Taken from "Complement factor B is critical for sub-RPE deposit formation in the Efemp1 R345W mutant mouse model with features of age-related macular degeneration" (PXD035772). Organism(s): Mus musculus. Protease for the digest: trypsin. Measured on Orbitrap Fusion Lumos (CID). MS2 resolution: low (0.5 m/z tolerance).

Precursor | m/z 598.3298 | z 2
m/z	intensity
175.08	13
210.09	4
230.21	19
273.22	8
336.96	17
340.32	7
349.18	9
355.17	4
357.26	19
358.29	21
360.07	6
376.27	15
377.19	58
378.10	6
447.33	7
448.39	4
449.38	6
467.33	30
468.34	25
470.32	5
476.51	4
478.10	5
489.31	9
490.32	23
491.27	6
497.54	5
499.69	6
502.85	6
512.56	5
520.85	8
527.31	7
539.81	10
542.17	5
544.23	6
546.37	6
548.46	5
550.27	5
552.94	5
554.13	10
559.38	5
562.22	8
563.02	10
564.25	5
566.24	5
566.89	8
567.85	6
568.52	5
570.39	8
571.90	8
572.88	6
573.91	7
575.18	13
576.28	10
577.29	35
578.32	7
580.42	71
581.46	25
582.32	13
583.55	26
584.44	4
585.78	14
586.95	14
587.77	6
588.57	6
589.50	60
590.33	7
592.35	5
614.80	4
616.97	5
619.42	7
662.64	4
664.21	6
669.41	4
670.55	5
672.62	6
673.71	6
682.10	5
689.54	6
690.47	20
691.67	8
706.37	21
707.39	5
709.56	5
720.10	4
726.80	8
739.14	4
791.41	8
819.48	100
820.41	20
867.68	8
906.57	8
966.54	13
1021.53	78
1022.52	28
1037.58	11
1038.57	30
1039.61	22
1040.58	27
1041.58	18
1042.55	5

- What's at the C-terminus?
  It is arginine (R).

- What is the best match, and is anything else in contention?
  (tmt)-FLSLESDR - very high

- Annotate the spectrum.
  819.48 [y7 or b5], 1021.53 [b7], 589.50 [precursor-H2O(2+)], 377.19 [y3 or b1], 577.29 [b3], 1022.52 [b7 iso1], 490.32 [b2], 706.37 [y6], 690.47 [b4], 175.08 [y1], 349.18 [a1], 691.67 [b4 iso1], 906.57 [b6], 273.22 [y2-NH3], 578.32 [b3 iso1], 491.27 [b2 iso1], 559.38 [b3-H2O], 707.39 [y6 iso1]